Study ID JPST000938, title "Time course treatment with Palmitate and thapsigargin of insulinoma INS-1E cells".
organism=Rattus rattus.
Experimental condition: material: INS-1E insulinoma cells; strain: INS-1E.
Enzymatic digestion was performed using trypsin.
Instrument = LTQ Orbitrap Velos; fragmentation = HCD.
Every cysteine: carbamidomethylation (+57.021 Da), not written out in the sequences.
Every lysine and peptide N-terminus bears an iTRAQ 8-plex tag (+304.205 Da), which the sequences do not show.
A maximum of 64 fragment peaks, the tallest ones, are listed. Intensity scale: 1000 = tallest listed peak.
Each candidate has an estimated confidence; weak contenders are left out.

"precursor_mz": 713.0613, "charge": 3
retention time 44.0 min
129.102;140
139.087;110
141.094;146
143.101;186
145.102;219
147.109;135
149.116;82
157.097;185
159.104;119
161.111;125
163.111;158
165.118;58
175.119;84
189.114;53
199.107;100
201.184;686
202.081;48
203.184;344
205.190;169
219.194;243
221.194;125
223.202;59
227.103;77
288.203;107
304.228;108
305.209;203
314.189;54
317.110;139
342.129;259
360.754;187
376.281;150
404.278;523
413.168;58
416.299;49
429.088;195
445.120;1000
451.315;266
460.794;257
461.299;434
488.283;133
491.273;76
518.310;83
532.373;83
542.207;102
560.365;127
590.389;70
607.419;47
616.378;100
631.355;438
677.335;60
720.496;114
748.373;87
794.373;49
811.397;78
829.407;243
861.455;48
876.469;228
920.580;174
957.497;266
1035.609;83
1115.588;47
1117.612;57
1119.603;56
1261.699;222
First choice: VGVSGGDPEDAEIRK (99%)
Theoretical neutral mass: 2136.1636 Da
Backbone bonds with an ion: 9 of 14
Identified fragments:
129.102;140 "unassigned"
139.087;110 "unassigned"
141.094;146 "unassigned"
143.101;186 "unassigned"
145.102;219 "unassigned"
147.109;135 "unassigned"
149.116;82 "unassigned"
157.097;185 "unassigned"
159.104;119 "unassigned"
161.111;125 "unassigned"
163.111;158 "unassigned"
165.118;58 "unassigned"
175.119;84 "unassigned"
189.114;53 "unassigned"
199.107;100 "unassigned"
201.184;686 "unassigned"
202.081;48 "int(SGG)"
203.184;344 "unassigned"
205.190;169 "unassigned"
219.194;243 "unassigned"
221.194;125 "unassigned"
223.202;59 "unassigned"
227.103;77 "unassigned"
288.203;107 "unassigned"
304.228;108 "unassigned"
305.209;203 "whole tag"
314.189;54 "unassigned"
317.110;139 "int(SGGD)"
342.129;259 "int(DPE)"
360.754;187 "y_3++"
376.281;150 "a_1"
404.278;523 "b_1"
413.168;58 "int(PEDA)"
416.299;49 "unassigned"
429.088;195 "unassigned"
445.120;1000 "unassigned"
451.315;266 "y_1"
460.794;257 "y_5++"
461.299;434 "b_2"
488.283;133 "unassigned"
491.273;76 "unassigned"
518.310;83 "y_6++"
532.373;83 "a_3"
542.207;102 "int(PEDAE)"
560.365;127 "b_3"
590.389;70 "y_2-NH3"
607.419;47 "y_2"
616.378;100 "unassigned"
631.355;438 "y_8++"
677.335;60 "unassigned"
720.496;114 "y_3"
748.373;87 "unassigned"
794.373;49 "unassigned"
811.397;78 "unassigned"
829.407;243 "unassigned"
861.455;48 "unassigned"
876.469;228 "b_7"
920.580;174 "y_5"
957.497;266 "unassigned"
1035.609;83 "y_6"
1115.588;47 "unassigned"
1117.612;57 "unassigned"
1119.603;56 "unassigned"
1261.699;222 "y_8"